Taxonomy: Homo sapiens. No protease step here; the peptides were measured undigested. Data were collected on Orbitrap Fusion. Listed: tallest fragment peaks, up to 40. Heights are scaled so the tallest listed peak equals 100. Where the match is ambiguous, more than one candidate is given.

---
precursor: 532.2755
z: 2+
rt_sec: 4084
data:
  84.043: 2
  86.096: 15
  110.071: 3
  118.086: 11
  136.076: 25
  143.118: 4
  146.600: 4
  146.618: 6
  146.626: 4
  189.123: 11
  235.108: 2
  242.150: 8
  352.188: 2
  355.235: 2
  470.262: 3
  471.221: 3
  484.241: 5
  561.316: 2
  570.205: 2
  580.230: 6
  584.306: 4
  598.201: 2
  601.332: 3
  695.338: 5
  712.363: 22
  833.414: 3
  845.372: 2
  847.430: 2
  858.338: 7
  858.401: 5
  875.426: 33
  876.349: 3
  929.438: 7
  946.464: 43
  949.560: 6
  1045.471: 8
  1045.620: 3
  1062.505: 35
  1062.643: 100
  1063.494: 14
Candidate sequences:
#1 LQLDNQYAV (confidence 99%)
Mods: none | Monoisotopic mass: 1062.5346 Da | Mass error: +1.8 ppm | Explained intensity: 48% | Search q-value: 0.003 | Source protein: Protein CDV3 homolog (CDV3, Q9UKY7) | Residues: 238-246 | Order taken from the database: L1-Q2
Fragment annotation: imm L/I 86.096; y1 118.086; imm Y 136.076; y2 189.123; YA internal 235.108; b2 242.150; y3 352.188; b3 355.235; b4 470.262; QLDN internal 471.221; b5 584.306; b6-NH3 695.338; b6 712.363; a7 847.430; b7-NH3 858.401; b7 875.426; b8-NH3 929.438; b8 946.464